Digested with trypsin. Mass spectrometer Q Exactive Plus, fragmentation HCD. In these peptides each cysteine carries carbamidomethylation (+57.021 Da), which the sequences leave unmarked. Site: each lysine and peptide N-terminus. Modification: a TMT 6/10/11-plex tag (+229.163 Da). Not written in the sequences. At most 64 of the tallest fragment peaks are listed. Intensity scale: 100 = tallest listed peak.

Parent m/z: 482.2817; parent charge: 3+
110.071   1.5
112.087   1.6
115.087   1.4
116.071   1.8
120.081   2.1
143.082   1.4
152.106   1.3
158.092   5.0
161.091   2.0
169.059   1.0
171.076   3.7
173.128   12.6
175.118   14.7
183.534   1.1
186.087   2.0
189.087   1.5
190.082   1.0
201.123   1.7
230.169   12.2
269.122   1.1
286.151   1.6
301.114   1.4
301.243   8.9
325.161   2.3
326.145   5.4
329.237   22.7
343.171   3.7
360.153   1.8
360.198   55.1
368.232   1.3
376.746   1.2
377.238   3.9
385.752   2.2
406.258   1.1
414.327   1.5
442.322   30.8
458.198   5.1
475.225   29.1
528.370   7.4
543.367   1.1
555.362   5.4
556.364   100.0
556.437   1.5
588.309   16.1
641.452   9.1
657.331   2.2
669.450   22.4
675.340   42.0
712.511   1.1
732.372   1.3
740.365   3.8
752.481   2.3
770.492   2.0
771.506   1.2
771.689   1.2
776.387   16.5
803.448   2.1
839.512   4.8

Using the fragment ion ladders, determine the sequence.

The precursor sits at m/z 482.2817 with charge 3+, so the neutral mass is 1443.823 Da.

The y ions, taken from the C-terminus, build up from water plus a proton (19.018):
y1 175.118: +156.100 = R
y3 360.198: +185.080 = tentatively A + N, or G + Q, order unknown
y4 475.225: +115.027 = D
y5 588.309: +113.084 = L/I
y6 675.340: +87.031 = S
y7 776.387: +101.047 = T
Last y -> MH+ (whole peptide): 668.44 = an unread stretch

b ladder, read from the N-terminal end, beginning with a proton (1.007):
b1 329.237: +328.230 = V with the terminal +229.16
b2 442.322: +113.085 = L/I
b3 556.364: +114.042 = N
b4 669.450: +113.086 = L/I
b5 770.492: +101.042 = T

Combined: VLNLTSLD<185.080>R. These steps give only the mass of each gap. Each L may be isoleucine.

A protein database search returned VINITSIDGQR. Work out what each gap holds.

The gap of 185.080 is GQ, calculated 185.080.
The whole peptide comes to 1443.825 Da, against 1443.823 measured.

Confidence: confident
Annotated peaks:
immonium R-NH3 112.09
y1-NH3 158.09
int(TS-CO) 161.09
int(TS-H2O) 171.08
int(SI-CO) 173.13
y1 175.12
int(GQ) 186.09
int(TS) 189.09
int(SI) 201.12
intact tag 230.17
y2-NH3 286.15
int(DGQ) 301.11
a1 301.24
b1 329.24
y3-NH3 343.17
y3 360.20
a2 414.33
b2 442.32
y4-NH3 458.20
y4 475.23
a3 528.37
b3 556.36
y5 588.31
a4 641.45
y6-H2O 657.33
b4 669.45
y6 675.34
b5-H2O 752.48
b5 770.49
y7 776.39
b6-H2O 839.51